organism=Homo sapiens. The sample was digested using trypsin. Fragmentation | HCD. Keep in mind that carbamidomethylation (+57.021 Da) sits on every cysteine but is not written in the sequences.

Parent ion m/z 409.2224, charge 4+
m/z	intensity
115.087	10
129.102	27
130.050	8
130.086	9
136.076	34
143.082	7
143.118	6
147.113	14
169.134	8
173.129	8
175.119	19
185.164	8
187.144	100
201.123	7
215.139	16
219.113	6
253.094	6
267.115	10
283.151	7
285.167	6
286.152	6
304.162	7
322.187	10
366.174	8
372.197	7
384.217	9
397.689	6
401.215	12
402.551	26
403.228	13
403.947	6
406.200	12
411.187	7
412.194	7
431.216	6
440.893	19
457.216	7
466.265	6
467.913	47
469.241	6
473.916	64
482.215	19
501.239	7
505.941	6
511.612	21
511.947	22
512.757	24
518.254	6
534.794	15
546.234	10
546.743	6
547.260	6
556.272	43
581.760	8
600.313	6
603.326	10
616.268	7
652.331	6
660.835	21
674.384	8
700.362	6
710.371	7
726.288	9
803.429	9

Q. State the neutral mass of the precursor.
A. First m/z − 1.00728, then × 4: 1632.860 Da.

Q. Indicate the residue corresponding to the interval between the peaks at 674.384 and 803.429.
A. They sit 129.045 apart, and that matches glutamate (E) (residue mass 129.043).

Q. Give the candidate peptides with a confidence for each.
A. TLVDHHKEELERK (99%)

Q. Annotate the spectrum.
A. 129.102 (y1-18), 130.086 (y1-17), 147.113 (y1), 187.144 (a2), 215.139 (b2), 402.551 (y9^3), 440.893 (y10^3), 466.265 (y7^2), 473.916 (y11^3), 511.612 (y12^3), 511.947 (y12^3 13C), 534.794 (y8^2), 603.326 (y9^2), 660.835 (y10^2), 674.384 (y5), 710.371 (y11^2), 803.429 (y6)

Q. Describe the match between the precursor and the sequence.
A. Error in ppm: +1.3 (calculated m/z 409.2219).

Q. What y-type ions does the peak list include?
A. y1, y5, y6, y7, y8, y9, y10, y11 and y12.

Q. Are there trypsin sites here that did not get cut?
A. 2 altogether: after K7 and R12.

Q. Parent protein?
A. Probable JmjC domain-containing histone demethylation protein 2C (JMJD1C, Q15652), residues 949 to 961.